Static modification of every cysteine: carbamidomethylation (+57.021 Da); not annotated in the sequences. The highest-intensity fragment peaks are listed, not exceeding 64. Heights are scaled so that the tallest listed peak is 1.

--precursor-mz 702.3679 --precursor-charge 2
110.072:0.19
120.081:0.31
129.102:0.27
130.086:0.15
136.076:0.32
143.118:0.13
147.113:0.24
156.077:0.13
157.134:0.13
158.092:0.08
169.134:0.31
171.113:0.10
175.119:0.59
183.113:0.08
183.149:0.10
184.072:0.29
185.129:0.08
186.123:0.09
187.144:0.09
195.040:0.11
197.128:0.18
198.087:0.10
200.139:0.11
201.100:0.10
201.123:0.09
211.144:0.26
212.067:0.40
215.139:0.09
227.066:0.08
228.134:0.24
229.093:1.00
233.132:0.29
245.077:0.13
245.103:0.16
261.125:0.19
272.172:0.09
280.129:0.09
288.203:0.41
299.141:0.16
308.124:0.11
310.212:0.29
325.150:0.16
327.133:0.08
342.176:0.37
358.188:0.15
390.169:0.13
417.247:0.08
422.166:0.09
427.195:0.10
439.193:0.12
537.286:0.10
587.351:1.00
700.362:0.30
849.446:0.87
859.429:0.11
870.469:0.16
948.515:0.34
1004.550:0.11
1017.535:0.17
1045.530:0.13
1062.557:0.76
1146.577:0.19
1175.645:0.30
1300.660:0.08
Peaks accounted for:
- 175.119: y1
- 288.203: y2
- 417.247: y3
- 587.351: y5
- 849.446: y7
- 948.515: y8
- 1062.557: y9
- 1175.645: y10
- 229.093: b2
- 342.176: b3
- 158.092: y1-NH3
- 1045.530: y9-NH3
- 212.067: b2-NH3
- 325.150: b3-NH3
- 439.193: b4-NH3
- 201.100: a2
- 143.118: internal GL-CO
- 171.113: internal GL
- 200.139: internal NL-CO
- 228.134: internal NL
- 120.081: imm(F)
Leading candidate: NNLNVFDGLELR
Assignment confidence: near certain
Other contenders: none in contention
Modified residues: none | Elemental formula: C61H98N18O20 | Mass error: +0.5 ppm | Explained intensity: 53% | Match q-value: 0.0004 | Protein match: LOW QUALITY PROTEIN: protein doublesex (LOC118275260, A0A9R0EPP1) | Species: Spodoptera frugiperda | Neutral mass: 1402.721 Da | Stretches of unproven order: F6-D7, G8-L9

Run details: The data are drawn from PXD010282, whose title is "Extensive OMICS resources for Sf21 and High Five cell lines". Organisms in this study: Spodoptera frugiperda and Trichoplusia ni. The sample: strain: Sf21; material: cells; extract: tryptic peptides, high pH reversed-phase prefractionated; method: MaxQuant Andromeda peak list, HCD FTMS. The proteins were cleaved with trypsin. Where isotope peaks gave a fragment's charge, it was converted to its singly charged m/z.